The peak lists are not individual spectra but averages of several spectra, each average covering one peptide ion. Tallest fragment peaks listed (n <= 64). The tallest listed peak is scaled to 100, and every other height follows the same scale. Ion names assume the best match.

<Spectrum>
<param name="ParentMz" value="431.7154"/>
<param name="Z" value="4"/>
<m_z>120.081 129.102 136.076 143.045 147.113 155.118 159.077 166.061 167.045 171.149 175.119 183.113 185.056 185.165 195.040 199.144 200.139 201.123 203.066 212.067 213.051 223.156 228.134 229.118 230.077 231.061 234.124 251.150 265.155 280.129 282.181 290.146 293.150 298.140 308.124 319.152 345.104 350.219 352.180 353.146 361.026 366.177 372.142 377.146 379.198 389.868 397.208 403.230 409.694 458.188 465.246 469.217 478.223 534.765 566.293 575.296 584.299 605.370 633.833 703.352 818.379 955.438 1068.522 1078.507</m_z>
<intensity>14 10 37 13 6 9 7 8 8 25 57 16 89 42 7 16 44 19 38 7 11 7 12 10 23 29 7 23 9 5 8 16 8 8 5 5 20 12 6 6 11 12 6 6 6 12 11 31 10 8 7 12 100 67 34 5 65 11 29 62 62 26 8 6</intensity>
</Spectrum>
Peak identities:
| m/z | ion |
|---|---|
| 175.119 | y1 +R |
| 290.146 | y2 +D |
| 403.230 | y3 +L |
| 566.293 | y4 +Y |
| 703.352 | y5 +H |
| 352.180 | y5 2+ |
| 818.379 | y6 +D |
| 409.694 | y6 2+ |
| 955.438 | y7 +H |
| 478.223 | y7 2+ |
| 319.152 | y7 3+ |
| 1068.522 | y8 +L |
| 534.765 | y8 2+ |
| 584.299 | y9 2+ +V |
| 389.868 | y9 3+ |
| 633.833 | y10 2+ +V |
| 231.061 | b2 +DD |
| 345.104 | b3 +N |
| 458.188 | b4 +L |
| 469.217 | y7-H2O 2+ |
| 575.296 | y9-H2O 2+ |
| 213.051 | b2-H2O |
| 203.066 | a2 |
| 171.149 | internal VV-CO |
| 199.144 | internal VV |
| 200.139 | internal NL-CO |
| 201.123 | internal LD-CO |
| 223.156 | internal LH-CO |
| 228.134 | internal NL |
| 229.118 | internal LD |
| 230.077 | internal DN |
| 251.150 | internal LH |
| 350.219 | internal VLH |
| 366.177 | internal LHD |
| 465.246 | internal VLHD |
| 136.076 | imm Y |
ID: DDNLVVLHDHYLDR
Probability: 99%
Mods: none; Molecular formula: C75H114N22O25; Theoretical neutral mass: 1722.8325 Da; Cleavages seen: 12 of 13; Organism: Escherichia coli; Residues whose order the peaks leave open: none

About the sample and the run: Sampled organism(s): Escherichia coli. For these spectra the fragmentation method was HCD.